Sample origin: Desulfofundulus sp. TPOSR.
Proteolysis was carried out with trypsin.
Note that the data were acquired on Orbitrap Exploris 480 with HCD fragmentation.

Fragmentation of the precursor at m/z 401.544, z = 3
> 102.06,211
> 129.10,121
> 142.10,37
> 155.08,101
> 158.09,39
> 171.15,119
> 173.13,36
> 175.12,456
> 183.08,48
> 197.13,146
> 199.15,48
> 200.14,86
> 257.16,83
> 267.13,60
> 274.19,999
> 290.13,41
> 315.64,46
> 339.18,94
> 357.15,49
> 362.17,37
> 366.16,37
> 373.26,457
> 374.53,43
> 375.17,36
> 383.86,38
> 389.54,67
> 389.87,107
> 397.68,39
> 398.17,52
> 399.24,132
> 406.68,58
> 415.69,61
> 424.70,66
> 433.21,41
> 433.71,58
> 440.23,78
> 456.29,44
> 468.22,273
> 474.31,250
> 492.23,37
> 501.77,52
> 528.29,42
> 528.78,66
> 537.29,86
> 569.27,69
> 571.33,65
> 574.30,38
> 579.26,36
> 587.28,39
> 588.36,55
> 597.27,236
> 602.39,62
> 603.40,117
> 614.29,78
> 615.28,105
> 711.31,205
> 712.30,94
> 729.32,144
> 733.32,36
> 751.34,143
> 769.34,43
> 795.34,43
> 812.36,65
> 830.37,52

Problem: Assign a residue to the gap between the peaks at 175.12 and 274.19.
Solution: Gap 99.07: valine (V), residue mass 99.07.

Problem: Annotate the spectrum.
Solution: 175.12 y(1) +R | 274.19 y(2) +V | 373.26 y(3) +V | 474.31 y(4) +T | 588.36 y(5) +N | 501.77 y(8)++ +REE | 537.29 y(9)++ +A | 615.28 b(5) | 729.32 b(6) +N | 830.37 b(7) +T | 158.09 y(1)-NH3 | 257.16 y(2)-NH3 | 456.29 y(4)-H2O | 571.33 y(5)-NH3 | 528.29 y(9)-H2O++ | 528.78 y(9)-NH3++ | 183.08 b(2)-H2O | 339.18 b(3)-H2O | 468.22 b(4)-H2O | 597.27 b(5)-H2O | 711.31 b(6)-H2O | 812.36 b(7)-H2O | 406.68 b(7)-H2O++ | 102.06 a(1) | 587.28 a(5) | 171.15 int(VV-CO) | 199.15 int(VV)

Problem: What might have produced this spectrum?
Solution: EAREENTVVR
Confidence: 99%

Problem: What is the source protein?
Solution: 3-deoxy-7-phosphoheptulonate synthase (aroF, A0A6N7IQC8, Desulfofundulus thermobenzoicus), residues 75 to 84.

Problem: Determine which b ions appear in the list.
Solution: b5, b6 and b7.

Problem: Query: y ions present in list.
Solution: y1, y2, y3, y4, y5, y8 and y9.

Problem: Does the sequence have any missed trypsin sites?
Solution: The chain stayed uncut after R3, which makes 1.